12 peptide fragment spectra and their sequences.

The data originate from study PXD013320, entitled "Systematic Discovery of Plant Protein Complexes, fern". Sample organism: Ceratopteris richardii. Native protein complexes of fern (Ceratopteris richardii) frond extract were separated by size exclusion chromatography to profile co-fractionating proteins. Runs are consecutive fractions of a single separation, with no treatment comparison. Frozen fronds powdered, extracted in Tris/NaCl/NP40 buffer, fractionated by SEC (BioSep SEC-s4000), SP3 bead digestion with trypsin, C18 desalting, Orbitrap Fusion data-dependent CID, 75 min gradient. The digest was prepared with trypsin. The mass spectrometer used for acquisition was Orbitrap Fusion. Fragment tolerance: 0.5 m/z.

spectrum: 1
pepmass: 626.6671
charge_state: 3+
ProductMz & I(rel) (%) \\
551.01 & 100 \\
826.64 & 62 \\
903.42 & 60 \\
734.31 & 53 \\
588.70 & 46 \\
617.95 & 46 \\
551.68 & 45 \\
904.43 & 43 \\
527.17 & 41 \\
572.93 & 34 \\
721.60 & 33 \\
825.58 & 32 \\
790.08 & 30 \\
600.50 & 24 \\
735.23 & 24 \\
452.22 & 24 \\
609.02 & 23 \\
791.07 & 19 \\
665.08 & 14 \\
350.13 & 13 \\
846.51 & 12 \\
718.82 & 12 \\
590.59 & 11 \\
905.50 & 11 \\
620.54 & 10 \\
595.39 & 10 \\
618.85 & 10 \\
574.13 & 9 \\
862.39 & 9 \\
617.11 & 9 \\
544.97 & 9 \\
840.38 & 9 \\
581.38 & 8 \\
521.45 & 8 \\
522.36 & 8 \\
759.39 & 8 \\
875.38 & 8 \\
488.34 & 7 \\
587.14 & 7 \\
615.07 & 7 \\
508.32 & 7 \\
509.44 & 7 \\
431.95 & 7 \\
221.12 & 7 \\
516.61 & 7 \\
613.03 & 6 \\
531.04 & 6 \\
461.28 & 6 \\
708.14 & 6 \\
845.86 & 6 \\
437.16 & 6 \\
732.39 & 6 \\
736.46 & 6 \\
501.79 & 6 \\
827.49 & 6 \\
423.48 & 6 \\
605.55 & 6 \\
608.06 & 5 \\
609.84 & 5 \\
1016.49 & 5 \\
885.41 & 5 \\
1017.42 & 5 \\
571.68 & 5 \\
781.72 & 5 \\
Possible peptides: {"DLAHIESHLKPFQASGK": 0.99}
Ion assignments:
y7	734.31
y8	862.39
y8²⁺	431.95
y9²⁺	488.34
y11²⁺	600.50
y12²⁺	665.08
y13²⁺	721.60
y14²⁺	790.08
y14³⁺	527.17
y15²⁺	825.58
y15³⁺	551.01
y16³⁺	588.70
b4	437.16
b8	903.42
b8²⁺	452.22
b9	1016.49
b10²⁺	572.93
b8-H2O	885.41
y7 M+1	735.23
b8 M+1	904.43

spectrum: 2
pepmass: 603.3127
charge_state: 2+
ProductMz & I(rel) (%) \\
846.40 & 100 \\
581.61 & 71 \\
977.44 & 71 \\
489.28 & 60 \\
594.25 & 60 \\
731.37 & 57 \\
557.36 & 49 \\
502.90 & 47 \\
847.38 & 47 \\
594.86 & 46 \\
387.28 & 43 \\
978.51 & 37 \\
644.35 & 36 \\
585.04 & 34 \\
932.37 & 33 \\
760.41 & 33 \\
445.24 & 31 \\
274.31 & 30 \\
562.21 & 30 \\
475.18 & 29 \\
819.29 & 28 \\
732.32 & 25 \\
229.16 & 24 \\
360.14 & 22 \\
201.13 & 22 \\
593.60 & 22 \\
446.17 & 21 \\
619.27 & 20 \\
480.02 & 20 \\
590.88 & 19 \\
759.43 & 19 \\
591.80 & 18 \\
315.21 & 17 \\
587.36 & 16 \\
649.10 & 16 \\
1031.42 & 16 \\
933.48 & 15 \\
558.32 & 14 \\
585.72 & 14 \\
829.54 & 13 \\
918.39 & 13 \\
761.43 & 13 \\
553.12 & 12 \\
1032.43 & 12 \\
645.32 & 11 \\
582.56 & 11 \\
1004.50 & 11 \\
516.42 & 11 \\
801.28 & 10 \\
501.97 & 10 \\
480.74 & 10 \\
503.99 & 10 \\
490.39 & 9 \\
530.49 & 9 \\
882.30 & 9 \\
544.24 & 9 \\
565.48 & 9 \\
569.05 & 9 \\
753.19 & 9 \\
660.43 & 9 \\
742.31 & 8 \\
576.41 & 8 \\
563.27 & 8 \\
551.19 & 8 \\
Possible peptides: {"DLMDSSGLIVR": 0.99}
Ion assignments:
y2	274.31
y3	387.28
y5	557.36
y6	644.35
y7	731.37
y8	846.40
y9	977.44
y9²⁺	489.28
b2	229.16
b3	360.14
b4	475.18
b5	562.21
b6	649.10
b8	819.29
b9	932.37
b10	1031.42
b5-H2O	544.24
b8-H2O	801.28
a2	201.13
prec-H2O²⁺	594.25
y5 M+1	558.32
b5 M+1	563.27
y6 M+1	645.32
y7 M+1	732.32
y8 M+1	847.38
b9 M+1	933.48
y9 M+1	978.51
b10 M+1	1032.43

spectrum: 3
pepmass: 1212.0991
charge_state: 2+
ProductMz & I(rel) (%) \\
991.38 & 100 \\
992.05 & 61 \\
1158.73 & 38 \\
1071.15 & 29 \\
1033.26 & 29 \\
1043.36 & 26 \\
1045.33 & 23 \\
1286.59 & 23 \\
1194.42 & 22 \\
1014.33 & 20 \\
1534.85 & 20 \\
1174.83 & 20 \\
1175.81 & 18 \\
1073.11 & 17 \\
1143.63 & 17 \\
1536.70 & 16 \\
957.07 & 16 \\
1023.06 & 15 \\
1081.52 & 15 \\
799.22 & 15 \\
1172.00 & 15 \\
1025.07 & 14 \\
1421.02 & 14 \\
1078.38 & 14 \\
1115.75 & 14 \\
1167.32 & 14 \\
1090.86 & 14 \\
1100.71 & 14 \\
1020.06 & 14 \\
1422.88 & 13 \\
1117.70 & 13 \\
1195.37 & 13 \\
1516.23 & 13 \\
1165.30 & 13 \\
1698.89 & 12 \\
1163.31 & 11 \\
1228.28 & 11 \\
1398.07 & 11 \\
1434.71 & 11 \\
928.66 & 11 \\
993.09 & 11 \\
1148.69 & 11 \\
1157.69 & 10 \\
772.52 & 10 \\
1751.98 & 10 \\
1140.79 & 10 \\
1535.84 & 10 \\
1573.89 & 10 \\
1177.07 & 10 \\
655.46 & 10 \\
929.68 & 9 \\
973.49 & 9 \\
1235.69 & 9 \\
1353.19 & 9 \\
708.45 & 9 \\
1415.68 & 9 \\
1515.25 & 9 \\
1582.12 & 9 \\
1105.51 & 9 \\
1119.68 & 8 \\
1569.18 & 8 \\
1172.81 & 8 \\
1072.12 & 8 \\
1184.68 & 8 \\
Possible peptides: {"AEGTPQAAYTFDAGPNAVLFAPSK": 0.90}
Ion assignments:
y10	1043.36
y11	1100.71
y13	1286.59
y15	1534.85
y20²⁺	1033.26
b7	655.46
y14-H2O	1415.68
b10-NH3	973.49
b8-H2O or y14-H2O²⁺	708.45
y15 M+1	1535.84

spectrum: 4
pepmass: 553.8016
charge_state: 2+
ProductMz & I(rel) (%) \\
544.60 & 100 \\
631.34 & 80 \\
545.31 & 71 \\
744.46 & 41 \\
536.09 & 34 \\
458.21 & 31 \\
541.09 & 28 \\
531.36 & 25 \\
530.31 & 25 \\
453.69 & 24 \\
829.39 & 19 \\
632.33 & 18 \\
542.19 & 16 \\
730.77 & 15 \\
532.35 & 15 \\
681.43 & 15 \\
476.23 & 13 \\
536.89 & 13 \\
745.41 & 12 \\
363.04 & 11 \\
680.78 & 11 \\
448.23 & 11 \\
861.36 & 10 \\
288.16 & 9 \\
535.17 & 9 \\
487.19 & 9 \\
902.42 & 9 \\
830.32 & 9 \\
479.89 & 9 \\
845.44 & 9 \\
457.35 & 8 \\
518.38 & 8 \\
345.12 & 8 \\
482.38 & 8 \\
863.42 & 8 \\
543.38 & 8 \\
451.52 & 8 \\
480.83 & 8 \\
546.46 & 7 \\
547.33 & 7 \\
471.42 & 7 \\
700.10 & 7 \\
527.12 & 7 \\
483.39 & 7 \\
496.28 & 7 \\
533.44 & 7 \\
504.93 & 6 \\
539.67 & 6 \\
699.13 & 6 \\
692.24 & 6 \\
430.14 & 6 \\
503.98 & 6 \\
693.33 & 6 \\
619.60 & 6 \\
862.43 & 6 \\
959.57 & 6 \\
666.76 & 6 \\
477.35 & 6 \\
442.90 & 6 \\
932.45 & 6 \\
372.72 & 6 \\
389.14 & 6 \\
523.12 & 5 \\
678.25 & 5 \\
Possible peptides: {"FGGTITNQLR": 0.99}
Ion assignments:
y2	288.16
y4	530.31
y5	631.34
y6	744.46
y6²⁺	372.72
y7	845.44
y8	902.42
y9	959.57
b4	363.04
b5	476.23
b9	932.45
b4-H2O	345.12
b5-H2O	458.21
a5	448.23
prec-H2O²⁺	544.60
y5 M+1	632.33
y6 M+1	745.41

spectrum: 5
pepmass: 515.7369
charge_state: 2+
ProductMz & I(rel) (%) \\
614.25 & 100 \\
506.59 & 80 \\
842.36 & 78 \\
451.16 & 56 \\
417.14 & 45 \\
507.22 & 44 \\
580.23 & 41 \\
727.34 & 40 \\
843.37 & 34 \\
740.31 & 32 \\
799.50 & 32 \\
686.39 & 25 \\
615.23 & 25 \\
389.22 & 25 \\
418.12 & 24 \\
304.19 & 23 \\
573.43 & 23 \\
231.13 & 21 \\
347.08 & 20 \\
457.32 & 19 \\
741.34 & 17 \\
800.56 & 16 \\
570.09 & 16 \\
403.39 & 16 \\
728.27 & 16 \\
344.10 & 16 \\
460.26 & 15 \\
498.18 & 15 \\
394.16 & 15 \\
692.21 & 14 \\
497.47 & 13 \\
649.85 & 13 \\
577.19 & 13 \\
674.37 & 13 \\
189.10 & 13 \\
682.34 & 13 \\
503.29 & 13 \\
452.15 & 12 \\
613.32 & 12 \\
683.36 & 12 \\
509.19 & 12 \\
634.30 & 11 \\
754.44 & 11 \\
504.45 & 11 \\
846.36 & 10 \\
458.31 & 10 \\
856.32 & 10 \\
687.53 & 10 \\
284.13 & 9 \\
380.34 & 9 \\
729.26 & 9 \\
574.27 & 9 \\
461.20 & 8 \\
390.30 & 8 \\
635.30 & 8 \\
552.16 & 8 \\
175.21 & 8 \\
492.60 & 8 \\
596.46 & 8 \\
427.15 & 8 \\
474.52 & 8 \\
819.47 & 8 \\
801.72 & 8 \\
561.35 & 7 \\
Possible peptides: {"GMDLYFER": 0.99}
Ion assignments:
y1	175.21
y3	451.16
y4	614.25
y5	727.34
y6	842.36
b2	189.10
b4	417.14
b5	580.23
b7	856.32
a5	552.16
y2 or b3	304.19
prec-H2O²⁺	506.59
y3 M+1	452.15
y4 M+1	615.23
y5 M+1	728.27
y6 M+1	843.37

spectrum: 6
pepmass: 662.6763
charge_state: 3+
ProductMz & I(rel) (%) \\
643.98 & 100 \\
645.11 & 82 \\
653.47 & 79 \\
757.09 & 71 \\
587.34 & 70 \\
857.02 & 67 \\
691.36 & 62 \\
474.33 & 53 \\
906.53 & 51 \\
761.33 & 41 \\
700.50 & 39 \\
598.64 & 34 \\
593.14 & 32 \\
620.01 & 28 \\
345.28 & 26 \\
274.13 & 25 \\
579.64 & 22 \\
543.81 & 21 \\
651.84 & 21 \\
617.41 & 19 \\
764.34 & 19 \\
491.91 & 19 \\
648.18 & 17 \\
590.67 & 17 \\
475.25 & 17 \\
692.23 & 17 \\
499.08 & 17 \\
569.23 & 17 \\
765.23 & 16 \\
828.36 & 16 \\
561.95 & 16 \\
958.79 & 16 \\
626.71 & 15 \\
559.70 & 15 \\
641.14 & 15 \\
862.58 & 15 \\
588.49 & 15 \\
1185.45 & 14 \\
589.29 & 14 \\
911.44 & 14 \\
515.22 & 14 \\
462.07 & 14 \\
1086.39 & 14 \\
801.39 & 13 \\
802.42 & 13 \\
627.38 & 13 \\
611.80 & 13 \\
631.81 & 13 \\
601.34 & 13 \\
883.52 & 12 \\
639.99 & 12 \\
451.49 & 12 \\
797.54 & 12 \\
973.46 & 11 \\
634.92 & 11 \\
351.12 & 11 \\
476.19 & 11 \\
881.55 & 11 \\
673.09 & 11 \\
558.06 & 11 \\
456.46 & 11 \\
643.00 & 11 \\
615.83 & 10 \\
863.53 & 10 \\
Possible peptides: {"GGSDAAEAAQDLVTILEAVR": 0.99}
Ion assignments:
y2	274.13
y3	345.28
y4	474.33
y5	587.34
y6	700.50
y7	801.39
b11	973.46
b12²⁺	543.81
b13²⁺	593.14
b14²⁺	643.98
b16²⁺	757.09
b18²⁺	857.02
b19²⁺	906.53
b14-H2O²⁺	634.92
b15-H2O²⁺	691.36
y4 M+1	475.25
y5 M+1	588.49

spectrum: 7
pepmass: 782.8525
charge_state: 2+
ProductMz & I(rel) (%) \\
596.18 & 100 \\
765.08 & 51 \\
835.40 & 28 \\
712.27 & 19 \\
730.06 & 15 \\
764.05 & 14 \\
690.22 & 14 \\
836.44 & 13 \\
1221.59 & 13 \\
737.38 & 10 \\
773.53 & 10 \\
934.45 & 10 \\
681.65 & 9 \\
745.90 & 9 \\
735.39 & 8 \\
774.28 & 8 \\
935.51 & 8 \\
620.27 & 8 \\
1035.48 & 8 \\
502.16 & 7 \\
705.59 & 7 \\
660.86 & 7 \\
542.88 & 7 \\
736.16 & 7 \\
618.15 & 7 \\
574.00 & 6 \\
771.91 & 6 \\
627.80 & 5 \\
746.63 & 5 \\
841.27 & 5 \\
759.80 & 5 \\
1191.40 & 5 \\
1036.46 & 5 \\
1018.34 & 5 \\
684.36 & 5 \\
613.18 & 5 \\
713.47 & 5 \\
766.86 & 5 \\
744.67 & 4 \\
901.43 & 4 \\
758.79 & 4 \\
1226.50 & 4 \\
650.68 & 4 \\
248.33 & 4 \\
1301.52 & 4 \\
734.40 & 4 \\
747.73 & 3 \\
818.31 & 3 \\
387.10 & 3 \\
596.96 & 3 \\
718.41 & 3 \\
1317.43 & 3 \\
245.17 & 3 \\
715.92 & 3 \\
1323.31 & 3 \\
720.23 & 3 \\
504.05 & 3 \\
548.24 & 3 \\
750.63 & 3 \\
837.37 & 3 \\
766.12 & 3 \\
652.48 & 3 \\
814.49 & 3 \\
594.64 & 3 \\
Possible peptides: {"DEVDATVTNGDAETK": 0.99}
Ion assignments:
y6	620.27
y7	734.40
y8	835.40
y9	934.45
y10	1035.48
y12	1221.59
y13²⁺	660.86
b2	245.17
b13	1317.43
y8-NH3	818.31
b6-H2O	613.18
b7-H2O	712.27
a5	502.16
y8 M+1	836.44
y10 M+1	1036.46

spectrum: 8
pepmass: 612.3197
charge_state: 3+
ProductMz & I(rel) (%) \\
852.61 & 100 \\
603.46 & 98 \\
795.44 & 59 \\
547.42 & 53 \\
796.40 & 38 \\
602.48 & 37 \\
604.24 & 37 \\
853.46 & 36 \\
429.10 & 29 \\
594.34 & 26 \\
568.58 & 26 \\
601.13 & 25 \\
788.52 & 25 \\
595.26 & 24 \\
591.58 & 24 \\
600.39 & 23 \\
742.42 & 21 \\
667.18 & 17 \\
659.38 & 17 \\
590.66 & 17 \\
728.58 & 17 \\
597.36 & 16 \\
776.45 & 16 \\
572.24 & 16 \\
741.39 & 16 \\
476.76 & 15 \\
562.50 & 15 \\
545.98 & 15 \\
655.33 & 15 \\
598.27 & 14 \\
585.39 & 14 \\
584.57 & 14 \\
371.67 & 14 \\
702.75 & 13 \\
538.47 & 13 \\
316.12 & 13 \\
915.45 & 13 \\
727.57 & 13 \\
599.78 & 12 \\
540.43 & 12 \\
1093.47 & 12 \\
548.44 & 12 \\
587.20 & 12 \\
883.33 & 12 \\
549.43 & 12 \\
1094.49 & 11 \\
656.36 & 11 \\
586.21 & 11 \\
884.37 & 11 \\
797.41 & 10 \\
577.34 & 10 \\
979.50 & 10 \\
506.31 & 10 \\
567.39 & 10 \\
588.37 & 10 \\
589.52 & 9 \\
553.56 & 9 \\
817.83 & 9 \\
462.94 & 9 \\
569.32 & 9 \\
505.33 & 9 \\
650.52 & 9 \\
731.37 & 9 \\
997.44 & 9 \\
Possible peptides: {"GLKDQISPLSEYEDKL": 0.90}
Ion assignments:
y5	667.18
y7	883.33
y9	1093.47
y9²⁺	547.42
b6	655.33
b7	742.42
b7²⁺	371.67
b9²⁺	476.76
b14²⁺	788.52
b15²⁺	852.61

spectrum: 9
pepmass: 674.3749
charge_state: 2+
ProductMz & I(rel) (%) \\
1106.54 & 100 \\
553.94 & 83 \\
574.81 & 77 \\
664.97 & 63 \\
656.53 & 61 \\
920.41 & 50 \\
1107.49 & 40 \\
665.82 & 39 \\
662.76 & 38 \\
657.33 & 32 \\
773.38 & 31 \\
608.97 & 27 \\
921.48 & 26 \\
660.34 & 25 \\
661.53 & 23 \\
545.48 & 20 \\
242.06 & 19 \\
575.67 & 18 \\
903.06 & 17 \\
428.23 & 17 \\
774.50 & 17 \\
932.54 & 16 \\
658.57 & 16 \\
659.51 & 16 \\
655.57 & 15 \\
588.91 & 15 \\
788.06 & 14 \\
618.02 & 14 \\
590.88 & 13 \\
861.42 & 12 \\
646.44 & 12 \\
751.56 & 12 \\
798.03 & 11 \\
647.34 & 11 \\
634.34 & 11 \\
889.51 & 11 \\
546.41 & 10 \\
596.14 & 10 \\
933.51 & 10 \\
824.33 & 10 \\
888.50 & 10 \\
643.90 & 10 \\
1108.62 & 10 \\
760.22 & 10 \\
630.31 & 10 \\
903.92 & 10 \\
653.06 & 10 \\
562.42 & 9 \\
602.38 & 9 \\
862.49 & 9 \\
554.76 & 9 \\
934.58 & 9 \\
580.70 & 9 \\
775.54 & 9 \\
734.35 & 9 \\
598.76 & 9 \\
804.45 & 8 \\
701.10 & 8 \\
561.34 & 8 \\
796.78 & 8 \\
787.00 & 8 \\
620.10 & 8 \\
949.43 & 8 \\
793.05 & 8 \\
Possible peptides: {"LQWFLDEIKR": 0.99}
Ion assignments:
y4	545.48
y5	660.34
y6	773.38
y7	920.41
y8	1106.54
y8²⁺	553.94
y9²⁺	618.02
b2	242.06
b3	428.23
b7	932.54
prec-H2O²⁺	664.97
y6 M+1	774.50
y7 M+1	921.48
b7 M+1	933.51
y8 M+1	1107.49

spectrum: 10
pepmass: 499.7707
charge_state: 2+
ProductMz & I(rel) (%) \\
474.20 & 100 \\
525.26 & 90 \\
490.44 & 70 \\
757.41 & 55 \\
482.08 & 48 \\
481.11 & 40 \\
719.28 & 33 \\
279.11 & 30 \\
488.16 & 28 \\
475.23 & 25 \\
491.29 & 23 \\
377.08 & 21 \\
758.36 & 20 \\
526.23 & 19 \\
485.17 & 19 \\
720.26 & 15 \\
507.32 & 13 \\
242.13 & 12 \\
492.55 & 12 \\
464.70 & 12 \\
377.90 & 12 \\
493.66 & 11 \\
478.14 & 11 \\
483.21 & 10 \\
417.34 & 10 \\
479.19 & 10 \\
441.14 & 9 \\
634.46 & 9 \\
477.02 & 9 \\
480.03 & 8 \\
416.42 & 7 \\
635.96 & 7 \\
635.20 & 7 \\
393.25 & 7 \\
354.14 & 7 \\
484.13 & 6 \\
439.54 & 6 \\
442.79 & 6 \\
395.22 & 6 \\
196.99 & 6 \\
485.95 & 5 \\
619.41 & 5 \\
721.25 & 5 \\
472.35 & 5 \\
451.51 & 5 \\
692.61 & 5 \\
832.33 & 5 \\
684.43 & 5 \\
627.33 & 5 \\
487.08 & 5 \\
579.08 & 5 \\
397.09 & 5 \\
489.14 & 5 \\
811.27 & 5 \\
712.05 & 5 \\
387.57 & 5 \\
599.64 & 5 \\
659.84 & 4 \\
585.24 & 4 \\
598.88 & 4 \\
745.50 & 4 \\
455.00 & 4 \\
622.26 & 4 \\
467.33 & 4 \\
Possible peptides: {"AAVPSVPGMGI": 0.85}
Ion assignments:
y4	377.08
y5	474.20
y8	757.41
b3	242.13
b6	525.26
b7	622.26
b6-H2O	507.32
prec-H2O²⁺	490.44
y5 M+1	475.23
b6 M+1	526.23
y8 M+1	758.36

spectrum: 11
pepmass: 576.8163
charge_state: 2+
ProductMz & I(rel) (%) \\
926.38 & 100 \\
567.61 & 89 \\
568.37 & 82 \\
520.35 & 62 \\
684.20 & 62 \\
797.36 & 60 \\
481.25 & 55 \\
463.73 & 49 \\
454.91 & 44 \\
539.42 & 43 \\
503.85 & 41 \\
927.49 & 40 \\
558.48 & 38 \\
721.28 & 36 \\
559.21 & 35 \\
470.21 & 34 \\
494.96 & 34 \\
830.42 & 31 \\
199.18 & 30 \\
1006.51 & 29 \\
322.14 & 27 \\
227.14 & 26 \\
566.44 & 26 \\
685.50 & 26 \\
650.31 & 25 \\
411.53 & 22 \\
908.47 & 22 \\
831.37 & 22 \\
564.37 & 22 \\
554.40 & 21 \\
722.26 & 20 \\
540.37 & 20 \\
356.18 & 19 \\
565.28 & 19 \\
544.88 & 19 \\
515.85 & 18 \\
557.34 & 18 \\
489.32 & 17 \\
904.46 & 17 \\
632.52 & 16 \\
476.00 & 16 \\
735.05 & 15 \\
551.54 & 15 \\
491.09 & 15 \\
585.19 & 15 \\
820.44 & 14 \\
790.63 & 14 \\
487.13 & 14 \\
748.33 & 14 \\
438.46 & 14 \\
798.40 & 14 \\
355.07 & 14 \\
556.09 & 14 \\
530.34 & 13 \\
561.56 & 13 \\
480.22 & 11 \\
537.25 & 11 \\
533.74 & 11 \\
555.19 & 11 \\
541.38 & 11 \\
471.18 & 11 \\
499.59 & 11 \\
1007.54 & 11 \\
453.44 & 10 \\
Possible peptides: {"LLELVDHGEK": 0.99}
Ion assignments:
y4	470.21
y5	585.19
y6	684.20
y7	797.36
y8	926.38
y8²⁺	463.73
y9²⁺	520.35
b2	227.14
b3	356.18
b7	820.44
b9	1006.51
b9²⁺	503.85
a2	199.18
prec-H2O²⁺	567.61
y4 M+1	471.18
y7 M+1	798.40
y8 M+1	927.49
b9 M+1	1007.54

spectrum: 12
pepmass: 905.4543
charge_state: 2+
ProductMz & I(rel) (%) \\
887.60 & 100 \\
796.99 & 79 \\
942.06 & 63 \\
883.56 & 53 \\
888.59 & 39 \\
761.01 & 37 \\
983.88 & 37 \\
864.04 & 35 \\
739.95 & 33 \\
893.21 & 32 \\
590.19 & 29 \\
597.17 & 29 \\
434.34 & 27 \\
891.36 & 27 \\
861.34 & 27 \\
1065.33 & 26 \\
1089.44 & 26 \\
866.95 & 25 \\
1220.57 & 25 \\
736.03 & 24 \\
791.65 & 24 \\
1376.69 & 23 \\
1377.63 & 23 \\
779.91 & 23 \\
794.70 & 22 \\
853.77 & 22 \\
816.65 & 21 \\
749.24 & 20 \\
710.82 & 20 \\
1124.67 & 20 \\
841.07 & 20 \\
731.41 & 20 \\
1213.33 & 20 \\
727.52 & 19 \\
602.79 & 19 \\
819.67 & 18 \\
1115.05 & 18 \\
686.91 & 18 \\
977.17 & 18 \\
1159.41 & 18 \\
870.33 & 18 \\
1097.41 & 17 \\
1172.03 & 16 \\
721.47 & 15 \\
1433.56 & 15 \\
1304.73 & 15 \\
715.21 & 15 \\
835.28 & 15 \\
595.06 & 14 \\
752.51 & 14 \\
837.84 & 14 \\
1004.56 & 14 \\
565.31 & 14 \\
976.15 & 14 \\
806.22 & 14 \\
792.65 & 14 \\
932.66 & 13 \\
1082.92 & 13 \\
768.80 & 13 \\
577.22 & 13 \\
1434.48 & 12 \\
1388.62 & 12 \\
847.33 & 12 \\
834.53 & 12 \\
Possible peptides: {"[Acetyl]-M[Oxidation]EIGFLGLGIMGVGMAR": 0.90}
Ion assignments:
y4	434.34
y6	590.19
y8	834.53
y9	891.36
y10	1004.56
b6	749.24
b7	806.22
b10	1089.44
b11	1220.57
b13	1376.69
b14	1433.56
b6-H2O	731.41
y7 or a6	721.47
b13 M+1	1377.63
b14 M+1	1434.48